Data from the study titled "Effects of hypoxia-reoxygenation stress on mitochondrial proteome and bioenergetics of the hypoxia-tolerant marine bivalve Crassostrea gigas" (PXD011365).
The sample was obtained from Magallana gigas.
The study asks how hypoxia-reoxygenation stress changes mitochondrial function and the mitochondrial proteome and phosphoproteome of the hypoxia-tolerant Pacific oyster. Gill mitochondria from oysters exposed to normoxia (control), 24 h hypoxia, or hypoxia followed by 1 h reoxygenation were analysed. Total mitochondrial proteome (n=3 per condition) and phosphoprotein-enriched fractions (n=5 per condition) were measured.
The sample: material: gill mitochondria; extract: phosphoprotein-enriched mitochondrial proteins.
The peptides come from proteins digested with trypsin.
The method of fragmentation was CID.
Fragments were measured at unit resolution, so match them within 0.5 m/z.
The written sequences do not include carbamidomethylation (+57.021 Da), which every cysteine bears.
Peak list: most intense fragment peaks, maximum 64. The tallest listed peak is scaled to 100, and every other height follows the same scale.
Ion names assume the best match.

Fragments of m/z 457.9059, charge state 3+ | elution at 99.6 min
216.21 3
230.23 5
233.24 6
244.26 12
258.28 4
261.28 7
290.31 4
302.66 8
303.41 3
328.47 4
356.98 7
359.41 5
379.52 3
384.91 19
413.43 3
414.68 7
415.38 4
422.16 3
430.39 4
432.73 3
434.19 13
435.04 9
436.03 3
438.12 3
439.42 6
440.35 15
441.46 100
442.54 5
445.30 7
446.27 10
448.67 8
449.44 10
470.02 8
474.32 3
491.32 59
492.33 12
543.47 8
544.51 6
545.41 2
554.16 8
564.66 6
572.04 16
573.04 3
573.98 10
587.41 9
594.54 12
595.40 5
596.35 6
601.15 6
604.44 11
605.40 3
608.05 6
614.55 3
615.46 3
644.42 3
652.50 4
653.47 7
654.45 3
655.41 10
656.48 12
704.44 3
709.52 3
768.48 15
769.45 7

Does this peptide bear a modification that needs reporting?
No, nothing to report.

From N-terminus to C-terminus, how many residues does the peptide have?
Residue count: 13.

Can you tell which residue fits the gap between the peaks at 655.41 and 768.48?
The residue matching the gap of 113.07 is leucine or isoleucine (L/I), residue mass 113.08.

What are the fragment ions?
y3 (434.19), y4 (491.32), y5 (604.44), y11²⁺ (572.04), b2 (230.23), b7 (655.41), b8 (768.48), b8²⁺ (384.91), b9²⁺ (441.46), y4-NH3 (474.32), y5-NH3 (587.41), y4 isotope (492.33), y5 isotope (605.40), b8 isotope (769.45)

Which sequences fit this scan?
#1 NDPASAVLLGMQR, confident

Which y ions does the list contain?
y3, y4, y5 and y11.

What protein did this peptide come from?
ATP-dependent 6-phosphofructokinase (A0A8W8NW87), residues 757 to 769 (other genes whose proteins hold it: 1).

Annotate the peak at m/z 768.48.
The ion b8 gives the peak at m/z 768.48; it corresponds to the first 8 residues (NDPASAVL), charge 1+.